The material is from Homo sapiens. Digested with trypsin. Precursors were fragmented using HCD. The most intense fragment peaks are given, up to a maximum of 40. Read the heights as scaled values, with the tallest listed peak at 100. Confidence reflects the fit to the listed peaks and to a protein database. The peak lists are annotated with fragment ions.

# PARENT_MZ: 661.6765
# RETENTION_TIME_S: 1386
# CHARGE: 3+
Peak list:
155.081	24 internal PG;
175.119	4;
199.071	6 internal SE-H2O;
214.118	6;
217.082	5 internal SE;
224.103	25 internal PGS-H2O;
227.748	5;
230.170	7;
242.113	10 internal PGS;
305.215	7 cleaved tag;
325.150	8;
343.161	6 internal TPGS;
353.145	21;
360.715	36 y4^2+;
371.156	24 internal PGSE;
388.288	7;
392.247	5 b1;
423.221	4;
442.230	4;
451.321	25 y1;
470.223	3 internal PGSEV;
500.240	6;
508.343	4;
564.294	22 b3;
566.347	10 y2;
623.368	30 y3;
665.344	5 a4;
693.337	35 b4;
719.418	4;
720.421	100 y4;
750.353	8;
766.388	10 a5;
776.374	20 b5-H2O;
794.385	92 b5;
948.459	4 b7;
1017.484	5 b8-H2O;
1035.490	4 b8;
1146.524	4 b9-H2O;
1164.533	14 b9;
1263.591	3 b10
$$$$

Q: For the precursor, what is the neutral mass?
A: 1982.008 Da, which is the difference m/z − 1.00728 multiplied by 3.

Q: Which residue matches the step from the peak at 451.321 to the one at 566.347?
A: The interval measures 115.026 and matches aspartate (D), residue mass 115.027.

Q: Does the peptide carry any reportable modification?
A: Yes, the peptide bears a TMTpro tag on the N-terminus and a TMTpro tag on K14.

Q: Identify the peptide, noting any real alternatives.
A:
#1 [TMTpro]-SGDETPGSEVPGDK[TMTpro], firm, 99%

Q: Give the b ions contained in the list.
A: b1, b3, b4, b5, b7, b8, b9 and b10.

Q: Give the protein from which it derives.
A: Heterogeneous nuclear ribonucleoprotein U-like protein 2 (HNRNPUL2, Q1KMD3), residues 161 to 174.

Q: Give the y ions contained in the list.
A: y1, y2, y3 and y4.